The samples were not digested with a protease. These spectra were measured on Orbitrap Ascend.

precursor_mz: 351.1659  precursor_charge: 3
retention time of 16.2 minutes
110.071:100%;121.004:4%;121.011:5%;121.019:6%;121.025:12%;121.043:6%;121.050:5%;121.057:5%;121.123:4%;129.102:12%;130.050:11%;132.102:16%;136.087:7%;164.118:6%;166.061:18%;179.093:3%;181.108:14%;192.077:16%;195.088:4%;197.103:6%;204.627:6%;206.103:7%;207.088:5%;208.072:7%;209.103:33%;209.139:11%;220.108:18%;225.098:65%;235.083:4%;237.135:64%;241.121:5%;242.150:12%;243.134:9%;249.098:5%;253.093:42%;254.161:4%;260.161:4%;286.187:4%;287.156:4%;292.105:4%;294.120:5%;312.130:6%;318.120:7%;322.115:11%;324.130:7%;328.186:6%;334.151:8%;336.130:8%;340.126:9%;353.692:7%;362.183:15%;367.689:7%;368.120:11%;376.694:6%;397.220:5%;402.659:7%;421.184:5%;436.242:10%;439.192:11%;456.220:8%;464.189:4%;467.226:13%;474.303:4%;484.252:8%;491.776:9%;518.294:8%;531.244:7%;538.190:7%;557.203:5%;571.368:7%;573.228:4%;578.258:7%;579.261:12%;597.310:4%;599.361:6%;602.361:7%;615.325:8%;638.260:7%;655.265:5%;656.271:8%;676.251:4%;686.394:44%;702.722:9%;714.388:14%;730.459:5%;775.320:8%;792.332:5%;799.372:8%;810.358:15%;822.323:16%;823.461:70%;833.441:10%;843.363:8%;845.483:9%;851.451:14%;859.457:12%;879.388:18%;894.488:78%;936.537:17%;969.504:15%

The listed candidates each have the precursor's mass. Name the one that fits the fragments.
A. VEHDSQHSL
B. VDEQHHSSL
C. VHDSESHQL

Option C.

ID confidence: 99%
Peak annotations: 110.071 imm H; 132.102 y1; 209.139 a2; 237.135 b2; 242.150 y2-H2O; 243.134 y2-NH3; 260.161 y2; 322.115 internal HDS-H2O; 334.151 b3-H2O; 340.126 internal HDS; 397.220 y3; 421.184 b4-H2O; 439.192 b4; 467.226 y4-NH3; 484.252 y4; 655.265 b6; 792.332 b7